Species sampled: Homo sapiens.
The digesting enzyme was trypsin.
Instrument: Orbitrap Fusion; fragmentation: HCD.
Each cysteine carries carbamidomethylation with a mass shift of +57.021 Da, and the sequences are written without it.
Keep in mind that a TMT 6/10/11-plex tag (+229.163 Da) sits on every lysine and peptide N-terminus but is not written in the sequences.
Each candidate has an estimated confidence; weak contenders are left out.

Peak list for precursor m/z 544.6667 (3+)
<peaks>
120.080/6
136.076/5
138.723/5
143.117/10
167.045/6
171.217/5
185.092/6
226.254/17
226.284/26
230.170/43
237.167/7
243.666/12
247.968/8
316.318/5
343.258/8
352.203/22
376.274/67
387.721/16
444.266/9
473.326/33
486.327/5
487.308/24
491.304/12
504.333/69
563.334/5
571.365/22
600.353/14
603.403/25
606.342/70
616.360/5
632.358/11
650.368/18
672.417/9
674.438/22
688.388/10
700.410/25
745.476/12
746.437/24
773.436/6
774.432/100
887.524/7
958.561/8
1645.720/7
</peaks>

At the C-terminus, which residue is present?
Lysine [K].

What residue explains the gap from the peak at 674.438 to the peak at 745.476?
The step is 71.038; alanine (A) has residue mass 71.037 and matches it.

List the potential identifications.
ATFGPAIAAVQK
ID confidence: 0.99

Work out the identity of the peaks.
376.274 y1+ | 504.333 y2+ | 603.403 y3+ | 674.438 y4+ | 745.476 y5+ | 606.342 b4+ | 774.432 b6+ | 887.524 b7+ | 958.561 b8+ | 487.308 y2-NH3+ | 746.437 a6+ | 120.080 F immonium | 230.170 intact tag

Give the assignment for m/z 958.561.
The identity of the m/z 958.561 peak is b8+: the first 8 residues (ATFGPAIA), charge 1+.